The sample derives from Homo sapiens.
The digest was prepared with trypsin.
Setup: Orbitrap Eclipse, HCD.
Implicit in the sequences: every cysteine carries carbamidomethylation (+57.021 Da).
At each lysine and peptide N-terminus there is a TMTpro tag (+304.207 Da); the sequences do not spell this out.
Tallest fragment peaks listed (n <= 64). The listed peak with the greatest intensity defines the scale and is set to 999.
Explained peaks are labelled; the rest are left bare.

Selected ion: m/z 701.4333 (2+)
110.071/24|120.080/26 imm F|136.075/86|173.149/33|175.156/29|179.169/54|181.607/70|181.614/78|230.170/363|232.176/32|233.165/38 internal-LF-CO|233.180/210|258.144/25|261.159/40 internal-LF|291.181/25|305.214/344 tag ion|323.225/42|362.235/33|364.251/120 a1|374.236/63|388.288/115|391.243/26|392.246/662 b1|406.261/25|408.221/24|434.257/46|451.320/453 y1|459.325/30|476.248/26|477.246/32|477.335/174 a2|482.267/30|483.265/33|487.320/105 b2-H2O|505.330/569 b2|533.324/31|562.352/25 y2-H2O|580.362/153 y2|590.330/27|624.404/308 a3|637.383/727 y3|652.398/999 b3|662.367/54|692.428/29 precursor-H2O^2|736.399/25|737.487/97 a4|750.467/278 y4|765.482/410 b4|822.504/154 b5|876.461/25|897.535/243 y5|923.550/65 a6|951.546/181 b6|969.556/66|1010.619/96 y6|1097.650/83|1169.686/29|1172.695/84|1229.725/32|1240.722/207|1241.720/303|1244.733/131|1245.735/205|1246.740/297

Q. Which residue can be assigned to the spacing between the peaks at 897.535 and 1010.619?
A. The interval measures 113.084 and matches leucine or isoleucine (L/I), residue mass 113.084.

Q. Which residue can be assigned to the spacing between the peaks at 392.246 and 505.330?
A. Measured gap 113.084 versus residue mass 113.084: a match to leucine or isoleucine (L/I).

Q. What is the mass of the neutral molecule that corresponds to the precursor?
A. Mass (neutral) 1400.852 Da, computed as (m/z − 1.00728) × 2.

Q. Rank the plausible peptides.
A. SLFIGEK - 0.99

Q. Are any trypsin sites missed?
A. Zero missed sites.